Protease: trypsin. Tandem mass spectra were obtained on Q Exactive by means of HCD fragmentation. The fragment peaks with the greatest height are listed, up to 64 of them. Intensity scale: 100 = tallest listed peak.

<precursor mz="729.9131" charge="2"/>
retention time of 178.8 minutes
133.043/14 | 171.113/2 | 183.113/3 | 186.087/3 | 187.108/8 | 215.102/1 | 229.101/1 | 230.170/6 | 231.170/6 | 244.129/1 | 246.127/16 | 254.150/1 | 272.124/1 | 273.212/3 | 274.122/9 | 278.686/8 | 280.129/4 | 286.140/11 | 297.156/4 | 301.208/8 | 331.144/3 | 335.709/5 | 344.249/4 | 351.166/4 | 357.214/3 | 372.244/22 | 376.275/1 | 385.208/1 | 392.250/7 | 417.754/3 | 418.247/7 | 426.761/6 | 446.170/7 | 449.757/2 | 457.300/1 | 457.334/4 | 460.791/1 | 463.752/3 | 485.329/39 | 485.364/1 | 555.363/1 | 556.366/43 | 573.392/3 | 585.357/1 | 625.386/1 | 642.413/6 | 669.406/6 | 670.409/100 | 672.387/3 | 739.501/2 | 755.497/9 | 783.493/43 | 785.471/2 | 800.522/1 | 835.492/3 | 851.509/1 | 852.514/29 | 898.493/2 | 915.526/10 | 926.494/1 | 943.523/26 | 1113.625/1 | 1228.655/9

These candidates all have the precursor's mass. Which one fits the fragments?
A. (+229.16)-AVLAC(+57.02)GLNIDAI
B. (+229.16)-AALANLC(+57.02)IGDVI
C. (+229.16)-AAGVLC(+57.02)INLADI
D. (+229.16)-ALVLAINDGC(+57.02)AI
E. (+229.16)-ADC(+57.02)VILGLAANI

Best fit: B
b and y ions matched to peaks: 1 for A, 10 for B, 2 for C, 1 for D and 1 for E.

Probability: 99%
Labelled peaks: y2 231.170 | b1 301.208 | b2 372.244 | b3 485.329 | b4 556.366 | b5 670.409 | b6 783.493 | b7 943.523 | b9 1113.625 | b10 1228.655 | y4-H2O 385.208 | b7-NH3 926.494 | a1 273.212 | a2 344.249 | a3 457.334 | a5 642.413 | a6 755.497 | a7 915.526 | internal-IG 171.113 | internal-AN 186.087 | internal-DV-CO 187.108 | internal-DV 215.102 | internal-LC(+57.02)-CO 246.127 | internal-GDV 272.124 | internal-LC(+57.02) 274.122 | internal-IGD 286.140 | internal-C(+57.02)IG 331.144 | internal-C(+57.02)IGD 446.170 | imm. C(cam) 133.043 | intact tag 230.170